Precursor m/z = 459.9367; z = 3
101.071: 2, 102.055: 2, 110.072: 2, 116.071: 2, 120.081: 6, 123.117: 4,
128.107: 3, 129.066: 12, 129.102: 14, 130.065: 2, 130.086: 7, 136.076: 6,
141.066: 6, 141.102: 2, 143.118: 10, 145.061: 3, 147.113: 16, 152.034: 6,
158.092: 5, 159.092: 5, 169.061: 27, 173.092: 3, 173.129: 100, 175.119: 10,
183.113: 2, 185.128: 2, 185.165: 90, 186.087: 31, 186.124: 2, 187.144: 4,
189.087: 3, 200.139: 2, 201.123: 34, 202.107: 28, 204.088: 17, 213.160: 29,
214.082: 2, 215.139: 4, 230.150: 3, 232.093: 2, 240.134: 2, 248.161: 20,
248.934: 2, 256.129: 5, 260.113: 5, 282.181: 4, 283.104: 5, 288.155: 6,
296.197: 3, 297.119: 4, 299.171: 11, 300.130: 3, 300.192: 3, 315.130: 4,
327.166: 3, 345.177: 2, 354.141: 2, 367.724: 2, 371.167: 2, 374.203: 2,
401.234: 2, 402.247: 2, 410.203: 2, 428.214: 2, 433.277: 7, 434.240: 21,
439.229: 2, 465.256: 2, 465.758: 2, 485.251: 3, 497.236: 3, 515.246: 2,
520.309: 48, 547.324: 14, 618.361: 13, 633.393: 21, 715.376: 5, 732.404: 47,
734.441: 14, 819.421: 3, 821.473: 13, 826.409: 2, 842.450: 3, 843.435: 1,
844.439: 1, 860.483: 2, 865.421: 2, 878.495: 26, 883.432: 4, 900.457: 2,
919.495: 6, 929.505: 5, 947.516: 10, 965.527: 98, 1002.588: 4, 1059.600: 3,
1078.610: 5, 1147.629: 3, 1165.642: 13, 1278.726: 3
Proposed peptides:
1) VLSISGSTISK(+57.02)TK	0.90
PTMs: carbamidomethylation on K11 | Molecular formula: C59H108N16O21 | Monoisotopic mass: 1376.7875 Da | Share of listed intensity explained: 60% | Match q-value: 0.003 | Neutral mass: 1376.788 Da | Order not fixed by the main ion series: none
Explained peaks:
116.071: y2-NH3(2+)
129.102: y1-H2O
130.086: y1-NH3
145.061: int SG
147.113: y1
173.129: int LS-CO
183.113: int LS-H2O
185.165: a2
187.144: int TI-CO
189.087: int ST
201.123: int LS
213.160: b2
214.082: int SGS-H2O
215.139: int TI
230.150: y2-H2O
232.093: int SGS
248.161: y2
282.181: b3-H2O
288.155: int SIS
300.192: b3
345.177: int SISG
367.724: y6(2+)
374.203: int SK(+57.02)T
433.277: y3
520.309: y4
633.393: y5
734.441: y6
821.473: y7
860.483: y8-H2O
878.495: y8
947.516: y9-H2O
965.527: y9
1078.610: y10
1147.629: y11-H2O
1165.642: y11
1278.726: y12

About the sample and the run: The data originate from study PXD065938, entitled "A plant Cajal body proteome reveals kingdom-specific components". The sample was obtained from Nicotiana benthamiana. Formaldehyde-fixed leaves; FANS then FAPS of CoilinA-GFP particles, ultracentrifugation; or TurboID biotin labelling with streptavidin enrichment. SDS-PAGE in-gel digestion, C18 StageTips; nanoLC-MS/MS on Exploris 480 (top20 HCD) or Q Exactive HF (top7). Sample details: material: leaf; extract: streptavidin-enriched biotinylated proteins; treatment: biotin labelling; method: Q Exactive HF, top7; pooled peak list. Peptides were generated by digestion with trypsin. Fragments with a clear isotope pattern were recalculated as singly charged ions.